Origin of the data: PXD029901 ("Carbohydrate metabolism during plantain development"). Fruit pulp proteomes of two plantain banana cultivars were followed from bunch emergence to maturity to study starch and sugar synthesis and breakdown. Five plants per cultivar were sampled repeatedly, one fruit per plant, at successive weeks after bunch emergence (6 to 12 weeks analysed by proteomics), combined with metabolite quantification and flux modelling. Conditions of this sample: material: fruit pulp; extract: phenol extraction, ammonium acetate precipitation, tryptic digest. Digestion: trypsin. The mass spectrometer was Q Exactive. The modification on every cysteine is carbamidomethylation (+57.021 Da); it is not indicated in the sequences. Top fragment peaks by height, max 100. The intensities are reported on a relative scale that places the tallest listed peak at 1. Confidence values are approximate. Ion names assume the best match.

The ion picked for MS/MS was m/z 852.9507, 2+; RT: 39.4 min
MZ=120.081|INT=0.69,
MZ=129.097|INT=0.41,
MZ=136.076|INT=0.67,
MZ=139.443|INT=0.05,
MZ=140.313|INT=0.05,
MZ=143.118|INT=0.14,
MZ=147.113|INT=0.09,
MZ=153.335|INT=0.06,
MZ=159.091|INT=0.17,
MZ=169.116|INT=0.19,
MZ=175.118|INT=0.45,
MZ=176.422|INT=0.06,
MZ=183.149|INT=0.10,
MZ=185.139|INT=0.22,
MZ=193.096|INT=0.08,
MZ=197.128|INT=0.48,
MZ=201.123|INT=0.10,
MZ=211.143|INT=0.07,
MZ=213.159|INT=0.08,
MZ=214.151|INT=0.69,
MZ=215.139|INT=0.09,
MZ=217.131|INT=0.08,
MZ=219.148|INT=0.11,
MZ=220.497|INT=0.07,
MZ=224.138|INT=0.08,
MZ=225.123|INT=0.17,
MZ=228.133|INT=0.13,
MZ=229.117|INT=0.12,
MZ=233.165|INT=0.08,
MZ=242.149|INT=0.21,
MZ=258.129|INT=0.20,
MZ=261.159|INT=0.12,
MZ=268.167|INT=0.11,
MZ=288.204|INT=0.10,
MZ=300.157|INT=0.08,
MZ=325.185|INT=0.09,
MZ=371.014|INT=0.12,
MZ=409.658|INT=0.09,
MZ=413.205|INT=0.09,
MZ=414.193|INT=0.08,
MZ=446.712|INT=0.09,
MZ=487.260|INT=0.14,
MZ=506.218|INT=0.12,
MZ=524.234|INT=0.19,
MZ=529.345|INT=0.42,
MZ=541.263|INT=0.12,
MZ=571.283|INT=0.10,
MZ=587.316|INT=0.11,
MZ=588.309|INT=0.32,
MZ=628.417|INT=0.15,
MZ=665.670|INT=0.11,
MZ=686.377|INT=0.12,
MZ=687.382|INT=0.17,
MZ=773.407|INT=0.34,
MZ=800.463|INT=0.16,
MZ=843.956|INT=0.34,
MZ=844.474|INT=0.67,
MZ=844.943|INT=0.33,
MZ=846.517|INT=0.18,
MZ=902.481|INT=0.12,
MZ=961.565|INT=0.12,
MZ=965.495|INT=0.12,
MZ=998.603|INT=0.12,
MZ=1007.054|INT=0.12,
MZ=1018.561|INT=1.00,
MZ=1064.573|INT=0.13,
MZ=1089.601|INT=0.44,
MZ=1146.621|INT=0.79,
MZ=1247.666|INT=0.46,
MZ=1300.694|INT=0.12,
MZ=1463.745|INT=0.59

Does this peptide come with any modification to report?
No, none to report.

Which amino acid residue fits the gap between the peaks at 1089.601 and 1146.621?
The residue mass of glycine (G) is 57.021, which matches the gap of 57.020.

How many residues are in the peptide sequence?
17 residues.

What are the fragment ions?
175.118 -> y1 +R, 288.204 -> y2 +L, 529.345 -> y5 +GAL, 628.417 -> y6 +V, 846.517 -> y8 +AF, 1018.561 -> y10 +GD, 1089.601 -> y11 +A, 1146.621 -> y12 +G, 1247.666 -> y13 +T, 1463.745 -> y15 +DT, 242.149 -> b2 +QI, 224.138 -> b2-H2O, 225.123 -> b2-NH3, 541.263 -> b5-H2O, 214.151 -> a2, 201.123 -> internal ID-CO, 228.133 -> internal VGA, 229.117 -> internal ID, 120.081 -> Imm-F

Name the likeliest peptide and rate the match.
QIDTTGAGDAFVGALLR
Posterior probability: 99%

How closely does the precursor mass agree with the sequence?
The calculated m/z is 852.9494, so the error is +1.5 ppm.

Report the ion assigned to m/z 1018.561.
The peak at m/z 1018.561 belongs to y10, i.e. the last 10 residues (GDAFVGALLR), charge 1+.

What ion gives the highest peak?
The peak at m/z 1018.561 belongs to y10, i.e. the last 10 residues (GDAFVGALLR), charge 1+.